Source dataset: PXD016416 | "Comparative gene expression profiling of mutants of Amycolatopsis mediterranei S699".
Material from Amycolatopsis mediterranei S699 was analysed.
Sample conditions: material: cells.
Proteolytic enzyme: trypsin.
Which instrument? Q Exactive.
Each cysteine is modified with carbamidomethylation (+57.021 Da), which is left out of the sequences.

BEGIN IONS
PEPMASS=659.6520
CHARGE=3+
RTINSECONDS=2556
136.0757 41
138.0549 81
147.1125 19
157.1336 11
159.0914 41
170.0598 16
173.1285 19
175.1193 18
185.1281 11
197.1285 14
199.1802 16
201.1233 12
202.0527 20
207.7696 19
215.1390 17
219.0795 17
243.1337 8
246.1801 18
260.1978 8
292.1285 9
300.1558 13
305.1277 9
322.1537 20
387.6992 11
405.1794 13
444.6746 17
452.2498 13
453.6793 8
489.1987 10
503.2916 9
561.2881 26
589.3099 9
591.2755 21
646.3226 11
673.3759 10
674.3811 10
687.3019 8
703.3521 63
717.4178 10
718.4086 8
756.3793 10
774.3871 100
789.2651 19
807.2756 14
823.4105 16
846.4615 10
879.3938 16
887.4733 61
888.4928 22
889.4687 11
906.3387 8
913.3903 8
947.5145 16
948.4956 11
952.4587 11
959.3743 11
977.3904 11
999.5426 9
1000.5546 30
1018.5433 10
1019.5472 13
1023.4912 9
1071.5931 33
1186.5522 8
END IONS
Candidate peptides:
* AM[Oxidation]NDEETVALIAGGHTFGK (confidence 0.99)
Molecular formula: C84H133N23O30S
Mass error: +1.6 ppm
Organism: Amycolatopsis mediterranei
Termini: one end was not made by the enzyme
What each peak is: 147.1125 = y1, 219.0795 = b2, 305.1277 = a3, 387.6992 = y8++, 452.2498 = y4, 589.3099 = y5, 646.3226 = y6, 703.3521 = y7, 756.3793 = y8-H2O, 774.3871 = y8, 789.2651 = b7-H2O, 807.2756 = b7, 887.4733 = y9, 913.3903 = b9-CH4SO, 959.3743 = b9-H2O, 977.3904 = b9, 1000.5546 = y10, 1071.5931 = y11